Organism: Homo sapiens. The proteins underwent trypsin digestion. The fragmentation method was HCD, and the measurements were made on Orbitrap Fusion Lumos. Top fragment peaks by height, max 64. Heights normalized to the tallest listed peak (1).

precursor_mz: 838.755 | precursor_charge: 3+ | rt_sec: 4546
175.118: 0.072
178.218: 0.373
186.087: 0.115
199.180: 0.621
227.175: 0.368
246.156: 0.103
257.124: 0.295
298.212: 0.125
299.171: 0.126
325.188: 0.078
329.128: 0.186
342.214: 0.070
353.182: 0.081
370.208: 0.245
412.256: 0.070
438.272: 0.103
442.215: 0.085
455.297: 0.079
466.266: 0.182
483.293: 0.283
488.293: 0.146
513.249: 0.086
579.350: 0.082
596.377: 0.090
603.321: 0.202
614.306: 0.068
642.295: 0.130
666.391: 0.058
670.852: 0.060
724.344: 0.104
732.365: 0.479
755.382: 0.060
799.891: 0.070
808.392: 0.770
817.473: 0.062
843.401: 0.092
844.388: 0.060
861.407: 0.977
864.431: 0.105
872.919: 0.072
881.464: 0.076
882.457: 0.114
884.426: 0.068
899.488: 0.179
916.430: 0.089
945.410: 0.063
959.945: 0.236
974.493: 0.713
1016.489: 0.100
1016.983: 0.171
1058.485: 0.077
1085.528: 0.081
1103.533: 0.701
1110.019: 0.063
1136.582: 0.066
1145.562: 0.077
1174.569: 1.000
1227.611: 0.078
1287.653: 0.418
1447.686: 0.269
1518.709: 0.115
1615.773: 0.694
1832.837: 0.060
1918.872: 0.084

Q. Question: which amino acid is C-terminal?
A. Arginine (R).

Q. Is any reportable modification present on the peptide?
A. Yes, namely carbamidomethylation on C12 and a diglycine remnant of ubiquitin on K20.

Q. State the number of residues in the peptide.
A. It has 22 residues.

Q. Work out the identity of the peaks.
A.
175.118,y1 +R
246.156,y2 +A
488.293,y3 +K[+114.0429]
603.321,y4 +D
732.365,y5 +E
861.407,y6 +E
974.493,y7 +I
1103.533,y8 +E
1174.569,y9 +A
1287.653,y10 +L
1447.686,y11 +C[+57.0215]
724.344,y11^2
1518.709,y12 +A
1615.773,y13 +P
808.392,y13^2
872.919,y14^2 +E
916.430,y15^2 +S
1918.872,y16 +S
959.945,y16^2
1016.489,y17^2 +L
227.175,b2 +II
298.212,b3 +A
412.256,b4 +N
483.293,b5 +A
596.377,b6 +L
899.488,b9 +SSE
1227.611,b12 +PAC[+57.0215]
843.401,y6-H2O
844.388,y6-NH3
1085.528,y8-H2O
466.266,b5-NH3
579.350,b6-NH3
881.464,b9-H2O
882.457,b9-NH3
199.180,a2
455.297,a5
186.087,int(AN)
257.124,int(ANA)
299.171,int(IAN)
329.128,int(PAC[+57.0215])
370.208,int(IANA)
442.215,int(PAC[+57.0215]L)
513.249,int(PAC[+57.0215]LA)
642.295,int(PAC[+57.0215]LAE)
1016.983,y17^2 M+1

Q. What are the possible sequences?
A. IIANALSSEPAC[+57.0215]LAEIEEDK[+114.0429]AR 99%

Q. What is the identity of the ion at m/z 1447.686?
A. The ion y11 accounts for m/z 1447.686: the last 11 residues (CLAEIEEDKAR), charge 1+.

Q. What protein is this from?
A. DNA-dependent protein kinase catalytic subunit (PRKDC, P78527), residues 3336 to 3357.

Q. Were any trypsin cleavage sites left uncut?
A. None were missed.